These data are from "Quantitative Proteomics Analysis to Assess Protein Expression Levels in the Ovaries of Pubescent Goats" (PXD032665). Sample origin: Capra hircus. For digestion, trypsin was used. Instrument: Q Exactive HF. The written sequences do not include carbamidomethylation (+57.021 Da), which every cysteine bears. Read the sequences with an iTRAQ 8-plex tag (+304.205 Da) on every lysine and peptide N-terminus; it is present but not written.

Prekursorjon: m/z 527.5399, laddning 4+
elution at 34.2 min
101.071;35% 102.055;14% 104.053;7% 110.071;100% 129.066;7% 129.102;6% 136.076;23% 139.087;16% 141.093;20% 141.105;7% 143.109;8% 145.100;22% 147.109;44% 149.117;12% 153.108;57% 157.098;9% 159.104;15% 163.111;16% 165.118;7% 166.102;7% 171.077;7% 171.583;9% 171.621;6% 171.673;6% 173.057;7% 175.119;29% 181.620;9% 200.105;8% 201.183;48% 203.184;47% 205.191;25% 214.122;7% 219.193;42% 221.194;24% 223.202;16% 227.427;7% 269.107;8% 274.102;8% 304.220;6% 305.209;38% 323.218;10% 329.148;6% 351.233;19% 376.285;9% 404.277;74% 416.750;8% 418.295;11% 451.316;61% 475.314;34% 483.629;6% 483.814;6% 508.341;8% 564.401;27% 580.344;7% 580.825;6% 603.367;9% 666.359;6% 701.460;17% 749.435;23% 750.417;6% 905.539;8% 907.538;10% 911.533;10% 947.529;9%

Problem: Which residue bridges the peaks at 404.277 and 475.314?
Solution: The separation is 71.037, consistent with alanine (A) at residue mass 71.037.

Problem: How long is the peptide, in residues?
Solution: 14 residues.

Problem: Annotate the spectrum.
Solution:
y1 +K	451.32
y2 +L	564.40
y3 +H	701.46
y3++	351.23
y4++ +M	416.75
y7++ +NVD	580.83
b1 +V	404.28
b2 +A	475.31
b3 +Q	603.37
b7	947.53
a1	376.29
TDG internal	274.10
Imm-Q	101.07
Imm-M	104.05
Imm-H	110.07
tag ion	305.21

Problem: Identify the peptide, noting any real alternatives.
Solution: VAQTDGANVDMHLK [secure]